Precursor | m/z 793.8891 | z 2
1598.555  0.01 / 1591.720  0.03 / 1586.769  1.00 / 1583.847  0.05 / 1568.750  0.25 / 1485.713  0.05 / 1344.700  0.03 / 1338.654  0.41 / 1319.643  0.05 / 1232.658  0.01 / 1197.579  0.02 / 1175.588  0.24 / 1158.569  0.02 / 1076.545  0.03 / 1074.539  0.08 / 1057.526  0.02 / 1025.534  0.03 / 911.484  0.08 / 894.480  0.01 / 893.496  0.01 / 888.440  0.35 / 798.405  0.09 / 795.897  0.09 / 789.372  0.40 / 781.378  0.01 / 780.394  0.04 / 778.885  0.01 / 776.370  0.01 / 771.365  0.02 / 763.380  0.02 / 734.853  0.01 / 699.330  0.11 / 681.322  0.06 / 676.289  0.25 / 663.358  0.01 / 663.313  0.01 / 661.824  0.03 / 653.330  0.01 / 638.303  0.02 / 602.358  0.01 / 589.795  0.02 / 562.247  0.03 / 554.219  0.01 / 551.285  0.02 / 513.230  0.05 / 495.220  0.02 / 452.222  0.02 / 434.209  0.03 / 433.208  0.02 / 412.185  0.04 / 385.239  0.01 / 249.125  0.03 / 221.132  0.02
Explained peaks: 433.208 is y3 | 562.247 is y4 | 676.289 is y5 | 789.372 is y6 | 888.440 is y7 | 1074.539 is y8 | 1175.588 is y9 | 1338.654 is y10 | 1485.713 is y11 | 249.125 is b2 | 412.185 is b3 | 513.230 is b4 | 699.330 is b5 | 798.405 is b6 | 911.484 is b7 | 1025.534 is b8 | 771.365 is y6-H2O | 1057.526 is y8-NH3 | 1158.569 is y9-NH3 | 734.853 is y11-NH3^2+ | 495.220 is b4-H2O | 681.322 is b5-H2O | 780.394 is b6-H2O | 781.378 is b6-NH3 | 221.132 is a2 | 1586.769 is p
Putative IDs:
  TFYTK[Carboxymethyl]VLNEEER [75%]
Precursor neutral mass: 1585.764 Da

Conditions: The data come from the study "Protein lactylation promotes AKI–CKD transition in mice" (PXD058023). The sample analysed here came from Mus musculus. Sample details: material: kidney. Digestion: trypsin. Tandem mass spectra were obtained on timsTOF Pro. Charge deconvolution was applied to those fragments whose charge was readable.